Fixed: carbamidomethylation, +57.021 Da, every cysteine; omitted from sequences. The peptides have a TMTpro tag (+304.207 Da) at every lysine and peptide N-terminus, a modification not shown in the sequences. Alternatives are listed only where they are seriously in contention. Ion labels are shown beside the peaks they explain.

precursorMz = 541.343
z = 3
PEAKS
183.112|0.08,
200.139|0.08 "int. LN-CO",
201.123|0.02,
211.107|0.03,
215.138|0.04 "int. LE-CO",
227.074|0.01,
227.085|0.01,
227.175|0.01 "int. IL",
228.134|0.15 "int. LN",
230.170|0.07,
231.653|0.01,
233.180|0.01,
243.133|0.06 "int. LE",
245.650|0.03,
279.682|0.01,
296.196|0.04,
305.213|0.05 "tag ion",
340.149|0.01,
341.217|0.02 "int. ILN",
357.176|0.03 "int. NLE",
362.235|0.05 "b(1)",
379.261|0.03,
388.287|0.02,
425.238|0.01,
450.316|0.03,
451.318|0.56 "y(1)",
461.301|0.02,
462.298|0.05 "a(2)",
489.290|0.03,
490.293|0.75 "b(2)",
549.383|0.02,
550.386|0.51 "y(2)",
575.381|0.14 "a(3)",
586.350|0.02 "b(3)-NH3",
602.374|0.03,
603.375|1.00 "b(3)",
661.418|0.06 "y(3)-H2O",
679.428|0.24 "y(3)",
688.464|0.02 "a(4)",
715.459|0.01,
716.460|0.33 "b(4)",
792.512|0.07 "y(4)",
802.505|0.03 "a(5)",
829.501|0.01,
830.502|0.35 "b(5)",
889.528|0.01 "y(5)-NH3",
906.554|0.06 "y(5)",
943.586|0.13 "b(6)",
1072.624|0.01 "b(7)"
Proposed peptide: GQILNLEVK
Conf.: almost certain
Runners-up: none
Chemical formula: C61[13C]14H130N14[15N]4O20; Matched intensity: 90%; Bonds covered: 8 of 8; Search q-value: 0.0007; Order not fixed by the main ion series: none

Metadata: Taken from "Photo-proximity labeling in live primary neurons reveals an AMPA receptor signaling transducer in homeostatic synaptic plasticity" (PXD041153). Origin (species): Rattus norvegicus. Proteolysis: trypsin. Instrument of acquisition: Orbitrap Exploris 480. Where isotope peaks gave a fragment's charge, it was converted to its singly charged m/z.